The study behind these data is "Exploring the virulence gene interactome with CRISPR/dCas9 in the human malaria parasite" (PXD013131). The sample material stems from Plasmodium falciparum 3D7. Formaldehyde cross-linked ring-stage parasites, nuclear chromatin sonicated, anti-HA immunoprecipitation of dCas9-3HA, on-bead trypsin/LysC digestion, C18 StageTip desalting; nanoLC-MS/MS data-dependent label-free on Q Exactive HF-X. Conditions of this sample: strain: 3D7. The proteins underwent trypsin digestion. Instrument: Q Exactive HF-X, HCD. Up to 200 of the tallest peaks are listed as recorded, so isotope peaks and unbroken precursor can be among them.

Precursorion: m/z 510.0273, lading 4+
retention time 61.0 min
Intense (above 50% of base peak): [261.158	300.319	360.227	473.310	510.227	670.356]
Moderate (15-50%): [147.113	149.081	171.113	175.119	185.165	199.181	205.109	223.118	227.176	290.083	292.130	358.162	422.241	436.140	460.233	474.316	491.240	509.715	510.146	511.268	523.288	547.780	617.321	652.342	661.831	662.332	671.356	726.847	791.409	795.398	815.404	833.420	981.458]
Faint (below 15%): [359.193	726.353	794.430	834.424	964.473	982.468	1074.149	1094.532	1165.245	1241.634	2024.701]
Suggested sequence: TKELNEEHIVEEILVNK
Confidence: 99%
Modified residues: none | Molecular formula: C89H149N23O31 | Precursor error: +0.5 ppm | Explained intensity: 31% | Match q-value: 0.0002 | Measured neutral mass: 2036.080 Da
Assignments:
147.113 → y1
261.158 → y2
360.227 → y3
473.310 → y4
359.193 → b3
981.458 → b8
491.240 → b8(2+)
1094.532 → b9
547.780 → b9(2+)
661.831 → b11(2+)
726.353 → b12(2+)
358.162 → int. VEE
474.316 → y4 M+1
662.332 → b11(2+) M+1
982.468 → b8 M+1